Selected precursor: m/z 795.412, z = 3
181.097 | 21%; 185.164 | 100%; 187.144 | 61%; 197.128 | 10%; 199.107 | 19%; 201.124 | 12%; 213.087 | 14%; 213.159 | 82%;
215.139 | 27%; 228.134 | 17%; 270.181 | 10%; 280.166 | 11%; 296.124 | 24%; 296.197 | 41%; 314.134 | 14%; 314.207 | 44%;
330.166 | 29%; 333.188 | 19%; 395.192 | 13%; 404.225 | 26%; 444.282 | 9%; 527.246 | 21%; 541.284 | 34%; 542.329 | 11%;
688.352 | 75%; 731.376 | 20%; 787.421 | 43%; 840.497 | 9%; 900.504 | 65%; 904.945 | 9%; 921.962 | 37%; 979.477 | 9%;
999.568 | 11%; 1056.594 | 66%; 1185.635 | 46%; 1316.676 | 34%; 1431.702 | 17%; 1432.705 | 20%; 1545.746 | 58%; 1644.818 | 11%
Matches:
1) VITIDPTVNDMEGVLVFHAGTR (prob. 0.99)
PTMs: none; Theoretical neutral mass: 2383.2206 Da; Intensity explained: 92%; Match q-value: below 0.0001; Protein: Phosphoribosylamine--glycine ligase (purD, Q8KBV8); Residues the ladder does not order: V1-I2, P6-T7, G20-R22
Peak assignments: 185.164 a2, 213.159 b2, 688.352 y6, 1056.594 y10, 900.504 y8, 187.144 internal IT-CO, 1545.746 y14, 1185.635 y11, 314.207 b3, 787.421 y7, 296.197 b3-H2O, 921.962 y17^2, 541.284 y5, 1316.676 y12, 330.166 internal TID, 215.139 internal IT, 404.225 y4, 296.124 internal DPT-H2O, 527.246 internal PTVND, 181.097 internal PT-H2O, 1432.705 y13 M+1, 199.107 internal PT, 333.188 y3, 1431.702 y13, 213.087 internal DP, 314.134 internal DPT, 201.124 internal TV, 999.568 y9, 1644.818 y15, 197.128 internal IT-H2O, 270.181 internal GVL, 979.477 y18^2

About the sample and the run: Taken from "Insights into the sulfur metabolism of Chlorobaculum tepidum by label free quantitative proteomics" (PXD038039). Derived from Chlorobaculum tepidum TLS. Sample details: material: whole cell lysate; time: 20 hours post incubation. The digest was prepared with trypsin. Which fragmentation method? HCD.